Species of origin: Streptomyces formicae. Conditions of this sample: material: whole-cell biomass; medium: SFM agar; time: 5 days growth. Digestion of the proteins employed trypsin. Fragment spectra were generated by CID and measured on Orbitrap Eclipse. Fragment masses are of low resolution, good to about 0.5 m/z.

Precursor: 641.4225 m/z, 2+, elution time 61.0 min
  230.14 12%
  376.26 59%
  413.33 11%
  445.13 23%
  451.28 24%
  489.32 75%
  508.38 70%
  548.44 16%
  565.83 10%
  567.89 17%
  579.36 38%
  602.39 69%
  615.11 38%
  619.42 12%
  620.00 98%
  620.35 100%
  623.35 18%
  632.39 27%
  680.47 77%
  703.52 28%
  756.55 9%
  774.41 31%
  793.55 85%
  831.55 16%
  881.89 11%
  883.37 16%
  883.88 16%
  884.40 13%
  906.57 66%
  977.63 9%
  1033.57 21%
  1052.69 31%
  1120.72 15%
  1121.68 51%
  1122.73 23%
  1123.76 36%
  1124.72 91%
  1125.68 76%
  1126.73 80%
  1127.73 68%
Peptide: [TMTpro]-AILTAGK[TMTpro]
Match confidence: medium
Lower-ranked matches: [TMTpro]-ALITAGK[TMTpro] (very low)
Neutral mass: 1280.830 Da
Ions assigned for the first candidate:
451.28: y1
508.38: y2
579.36: y3
680.47: y4
793.55: y5
906.57: y6
376.26: b1
489.32: b2
602.39: b3
703.52: b4
774.41: b5
831.55: b6
756.55: b5-18
632.39: precursor-18^2+